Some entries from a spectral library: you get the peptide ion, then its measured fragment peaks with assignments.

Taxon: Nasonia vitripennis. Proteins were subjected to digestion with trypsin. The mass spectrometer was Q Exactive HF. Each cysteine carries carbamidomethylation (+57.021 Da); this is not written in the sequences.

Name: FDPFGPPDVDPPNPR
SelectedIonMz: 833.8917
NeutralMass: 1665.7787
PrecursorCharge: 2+
peakList:
  120.081: 995  # immonium F
  127.086: 203  # int. GP-CO
  129.102: 1233
  130.086: 294
  136.076: 863
  147.113: 688
  155.081: 413  # int. GP
  157.134: 205
  159.092: 247
  171.113: 126
  175.119: 425  # y1+
  185.092: 211  # int. DP-CO
  185.128: 666
  185.165: 235
  186.087: 217
  200.139: 331
  204.134: 403
  213.086: 124  # int. DP
  213.159: 232
  216.097: 218
  217.133: 1394  # int. PF-CO
  225.123: 289
  226.154: 317
  243.134: 234
  244.165: 975
  245.128: 724  # int. PF
  254.149: 128
  260.139: 238
  263.103: 323  # b2+
  268.131: 375
  272.172: 486  # y2+
  276.169: 229
  287.134: 228
  288.133: 500
  298.211: 558
  302.149: 615  # int. PFG
  310.139: 180  # int. PPD
  319.160: 284
  321.159: 210
  356.217: 266
  358.171: 316
  360.155: 646  # b3+
  371.227: 291
  417.176: 269  # int. DPFG
  427.254: 290
  466.229: 620
  503.748: 281  # y9++
  510.287: 125
  524.234: 1306  # int. PPDVD
  552.275: 2854  # y10++
  564.242: 690  # b5+
  565.253: 309
  580.319: 10000  # y5+
  580.786: 268  # y11++
  581.330: 1941
  592.808: 129
  595.271: 229
  597.309: 235
  684.295: 212
  695.352: 422  # y6+
  702.848: 966  # y13++
  708.355: 278
  710.354: 228
  724.309: 271
  726.862: 220
  748.303: 237
  760.375: 125
  769.397: 352
  794.419: 237  # y7+
  801.400: 129
  801.897: 314
  825.374: 1292  # parent-NH3++
  827.401: 222
  867.484: 304
  909.459: 343
  916.438: 221
  918.492: 1277
  931.495: 762
  932.482: 128
  989.500: 127
  1006.491: 956  # y9+
  1017.550: 266
  1023.526: 233
  1033.602: 192
  1070.536: 123
  1103.543: 1471  # y10+
  1110.562: 409
  1120.637: 411
  1136.561: 125
  1160.566: 1735  # y11+
  1184.631: 916
  1207.653: 287
  1221.601: 214
  1238.636: 355
  1271.666: 604
  1274.634: 243
  1307.631: 306  # y12+
  1309.662: 350
  1312.616: 211
  1346.680: 126
Posterior probability: 0.90

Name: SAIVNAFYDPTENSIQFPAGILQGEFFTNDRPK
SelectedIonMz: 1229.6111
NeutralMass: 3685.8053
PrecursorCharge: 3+
peakList:
  272.160: 7018  # b3+
  285.155: 1370  # int. VNA
  327.203: 671  # int. IVN
  333.155: 1255  # int. NAF
  339.202: 444  # int. PAGI
  343.233: 506  # a4+
  344.155: 453
  371.228: 1748  # b4+
  387.200: 589
  398.243: 481
  400.266: 3040  # y3+
  425.216: 458
  426.201: 436
  442.195: 674  # int. PTEN
  457.236: 794
  468.246: 1536  # b5-NH3+
  485.272: 625  # b5+
  515.292: 455  # y4+
  538.297: 1189  # b6-H2O+
  539.284: 2093  # b6-NH3+
  556.308: 3139  # b6+
  573.267: 619
  587.280: 625
  590.290: 485
  604.310: 552
  605.794: 509  # y10++
  624.299: 591
  629.336: 789  # y5+
  642.307: 466  # int. PTENSI
  658.356: 695
  685.363: 425  # b7-H2O+
  686.352: 945  # b7-NH3+
  703.378: 833  # b7+
  726.366: 1120  # y12++
  730.384: 1720  # y6+
  753.347: 622
  757.326: 462
  770.365: 798
  811.416: 432  # y14++
  811.918: 571  # y14++ isotope
  849.411: 424  # b8-NH3+
  866.431: 536  # b8+
  877.451: 1533  # y7+
  885.390: 646
  895.465: 3549  # y16++
  900.416: 516
  903.415: 418
  917.435: 974
  968.997: 1607  # y17++
  981.463: 515  # b9+
  1015.463: 451
  1024.518: 2441  # y8+
  1032.450: 941
  1033.027: 656  # y18++
  1033.519: 1063
  1049.466: 441
  1090.067: 527
  1133.080: 562  # y20++
  1153.561: 537  # y9+
  1190.106: 738  # y21++
  1190.609: 1278  # y21++ isotope
  1195.526: 1009
  1210.581: 3251  # y10+
  1254.614: 419  # y22++
  1305.651: 577
  1322.622: 428
  1323.634: 430
  1336.653: 405
  1338.645: 1989  # y11+
  1342.588: 575
  1344.661: 851  # y24-H2O++
  1345.171: 1879  # y24-NH3++
  1346.653: 687
  1353.674: 10000  # y24++
  1356.139: 498
  1402.680: 783  # y25-NH3++
  1411.187: 3424  # y25++
  1416.743: 529
  1451.725: 2768  # y12+
  1484.213: 501  # y26-NH3++
  1492.714: 3192  # y26++
  1557.741: 679  # y27-NH3++
  1564.814: 492  # y13+
  1566.252: 2567  # y27++
  1593.757: 530
  1601.766: 1490  # y28++
  1621.831: 1538  # y14+
  1650.278: 423  # y29-NH3++
  1658.780: 1866  # y29++
  1692.861: 551  # y15+
  1708.314: 720  # y30++
  1709.759: 980
  1772.906: 774  # y16-NH3+
  1789.929: 8279  # y16+
  1936.998: 2623  # y17+
  2048.022: 542  # y18-NH3+
  2065.057: 1721  # y18+
  2178.137: 417  # y19+
  2179.102: 493
  2266.165: 434
Posterior probability: 0.99

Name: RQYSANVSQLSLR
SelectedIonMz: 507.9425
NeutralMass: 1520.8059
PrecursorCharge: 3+
peakList:
  105.066: 635
  110.071: 883
  120.081: 1971
  129.066: 480
  129.102: 2235
  130.086: 445
  136.076: 1619  # immonium Y
  147.076: 241
  147.113: 824
  158.092: 238  # y1-NH3+
  159.091: 186
  169.097: 190  # int. VS-H2O
  169.133: 253
  175.119: 2197  # y1+
  177.102: 285
  186.087: 752  # int. AN
  186.123: 709
  187.107: 204  # int. VS
  193.097: 689
  197.128: 851
  199.180: 2695
  201.123: 612  # int. LS
  215.139: 2097
  216.097: 901  # int. SQ
  227.176: 657
  240.133: 210
  242.151: 178  # int. QL
  243.133: 878
  244.165: 681
  248.069: 274
  248.160: 499
  251.121: 764
  259.130: 775  # b4-H2O++
  263.138: 237
  288.203: 724  # y2+
  294.648: 685  # b5-H2O++
  299.687: 602  # y5-H2O++
  303.177: 291
  358.207: 226  # y3-NH3+
  360.674: 553  # b6++
  365.702: 425
  375.235: 3125  # y3+
  410.208: 520  # b7++
  445.213: 930  # b8-NH3++
  448.232: 534  # b3+
  459.728: 176
  468.241: 504
  488.242: 235
  488.318: 4727  # y4+
  499.778: 222
  506.272: 2634
  517.251: 759  # b4-H2O+
  525.251: 301
  530.302: 1388
  535.261: 1556  # b4+
  560.743: 525
  570.284: 204
  578.304: 814  # a5+
  588.304: 196
  598.364: 261  # y5-H2O+
  599.352: 1317  # y5-NH3+
  605.269: 280
  606.297: 2710  # b5+
  616.376: 4695  # y5+
  621.291: 244
  623.333: 193
  627.284: 201
  641.336: 241
  642.318: 234
  648.783: 1772
  659.347: 2244
  685.406: 234
  686.387: 751  # y6-NH3+
  688.375: 192
  692.341: 764  # a6+
  693.335: 184
  695.336: 927
  696.320: 201
  703.411: 7500  # y6+
  705.321: 529
  705.835: 501
  720.340: 10000  # b6+
  772.431: 2311
  775.426: 684
  791.274: 197
  791.429: 1273
  792.419: 627
  802.481: 840  # y7+
  806.376: 682
  819.407: 1004  # b7+
  829.482: 210
  842.416: 194
  888.452: 231
  889.419: 247  # b8-NH3+
  904.385: 172
  906.438: 255  # b8+
  921.408: 1227
  935.487: 213
  1034.497: 226  # b9+
  1049.504: 269
Posterior probability: 0.99

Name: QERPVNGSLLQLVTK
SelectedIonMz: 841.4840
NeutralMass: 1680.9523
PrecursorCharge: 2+
peakList:
  120.081: 1793
  129.102: 7583  # y1-H2O+
  130.086: 1465  # y1-NH3+
  133.043: 358
  136.075: 3229
  147.112: 4210  # y1+
  159.090: 865
  173.128: 452  # int. SL-CO
  175.118: 2118
  185.128: 414
  185.165: 542  # int. LV-CO
  187.107: 437
  200.139: 508
  201.123: 1273  # int. SL
  204.086: 352
  213.160: 499  # int. LV
  214.156: 497  # int. LQ-CO
  215.138: 448
  216.098: 354
  223.154: 350
  228.136: 371
  229.118: 340
  230.150: 1641  # y2-H2O+
  240.135: 538
  242.150: 2459  # int. LQ
  244.165: 370
  248.160: 8398  # y2+
  249.160: 808
  251.149: 576
  260.196: 329
  272.170: 1342
  302.116: 359
  302.508: 709
  314.210: 334  # int. SLL
  341.219: 373  # int. QLV
  347.228: 3117  # y3+
  414.211: 1818  # b3+
  425.711: 333  # b8-H2O++
  434.718: 553  # b8++
  460.311: 2671  # y4+
  482.252: 1772  # b9-H2O++
  482.759: 796
  489.265: 352
  491.259: 2529  # b9++
  539.293: 392  # b10-NH3++
  547.800: 2762  # b10++
  548.295: 1844
  556.314: 1432
  588.372: 1159  # y5+
  595.307: 1735
  602.826: 1643  # b11-H2O++
  603.326: 1688  # b11-NH3++
  610.330: 424  # b5+
  611.829: 6486  # b11++
  654.376: 510
  659.368: 1568  # b12-H2O++
  668.372: 3737  # b12++
  712.939: 471  # y13++
  717.909: 386  # b13++
  718.398: 402
  737.329: 334
  737.849: 433
  759.928: 517  # b14-NH3++
  768.435: 437  # b14++
  792.917: 889
  793.418: 988
  808.947: 396
  823.972: 426
  832.479: 5263  # parent-H2O++
  832.975: 10000  # parent-NH3++
  868.427: 1332  # b8+
  912.444: 379
  913.473: 1278
  933.902: 405
  934.406: 1080
  964.491: 1025  # b9-NH3+
  976.511: 385
  979.528: 494
  981.510: 4116  # b9+
  982.497: 1814
  1012.539: 1051
  1047.972: 405
  1055.535: 1126
  1085.543: 499
  1094.592: 4206  # b10+
  1104.522: 487
  1105.494: 485
  1140.566: 1238
  1194.649: 553
  1216.613: 442
  1222.654: 4152  # b11+
  1262.641: 508
  1268.765: 1429  # y12+
  1307.755: 1030
  1335.727: 2442  # b12+
  1406.821: 2152
  1434.804: 4177  # b13+
  1436.832: 409
  1535.863: 563  # b14+
  1536.846: 463
Posterior probability: 0.99

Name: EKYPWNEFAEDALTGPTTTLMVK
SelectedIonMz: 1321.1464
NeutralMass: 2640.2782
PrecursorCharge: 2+
peakList:
  240.133: 2724  # b2-H2O+
  246.180: 2242  # y2+
  256.146: 1004  # int. PW-CO
  258.144: 2042  # b2+
  284.138: 2255  # int. PW
  320.159: 635
  377.221: 4050  # y3+
  385.185: 721
  398.181: 2384  # int. PWN
  403.197: 1559  # b3-H2O+
  404.191: 640
  421.207: 6593  # b3+
  490.305: 2388  # y4+
  527.222: 3474  # int. PWNE
  561.244: 639  # int. YPWN
  591.352: 2597  # y5+
  646.296: 876
  654.342: 596
  674.287: 1914
  686.321: 970  # b5-H2O+
  690.279: 852
  692.403: 1686  # y6+
  704.336: 1688  # b5+
  728.302: 741
  745.330: 1730  # int. PWNEFA
  783.356: 672
  801.364: 1272  # b6-NH3+
  803.397: 656
  818.379: 1437  # b6+
  857.342: 697
  874.363: 1500
  890.502: 4353  # y8+
  902.453: 844
  908.394: 608
  912.398: 989
  929.404: 1113  # b7-H2O+
  930.401: 1638  # b7-NH3+
  947.530: 10000  # y9+
  989.396: 2074
  1048.569: 9791  # y10+
  1058.484: 1572
  1060.436: 1323
  1067.490: 1367  # b19-H2O++
  1076.476: 1298
  1077.473: 1337  # b8-NH3+
  1094.495: 1990  # b8+
  1102.031: 690  # y20-H2O++
  1102.528: 1838  # y20-NH3++
  1111.044: 5542  # y20++
  1112.527: 984
  1115.520: 664
  1124.030: 606  # b20-H2O++
  1124.530: 954  # b20-NH3++
  1133.531: 701
  1147.521: 860  # b9-H2O+
  1148.517: 1017  # b9-NH3+
  1152.461: 713
  1161.654: 4656  # y11+
  1165.538: 1486  # b9+
  1166.516: 778
  1173.515: 1346
  1179.560: 1114
  1183.587: 668  # y21-H2O++
  1184.072: 727  # y21-NH3++
  1192.580: 4200  # y21++
  1204.144: 616
  1232.690: 6653  # y12+
  1256.596: 1107
  1257.578: 3502
  1274.574: 1342
  1276.558: 858  # b10-H2O+
  1294.576: 1680  # b10+
  1299.632: 632
  1303.132: 677
  1303.629: 1486
  1312.132: 5056  # parent-H2O++
  1312.632: 9080  # parent-NH3++
  1331.613: 596
  1336.590: 646
  1347.715: 5381  # y13+
  1391.599: 946  # b11-H2O+
  1392.591: 1013  # b11-NH3+
  1409.599: 2923  # b11+
  1458.753: 739  # y14-H2O+
  1463.615: 636  # b12-NH3+
  1476.760: 4892  # y14+
  1480.637: 1260  # b12+
  1547.794: 6320  # y15+
  1575.714: 916  # b13-H2O+
  1576.704: 1033  # b13-NH3+
  1593.727: 2130  # b13+
  1676.781: 1312  # b14-H2O+
  1694.844: 6582  # y16+
  1751.786: 1178  # b15+
  1823.915: 2786  # y17+
  1825.881: 1224
  1937.956: 3211  # y18+
  2124.038: 1039  # y19+
  2221.071: 3620  # y20+
  2223.035: 2433
Posterior probability: 0.99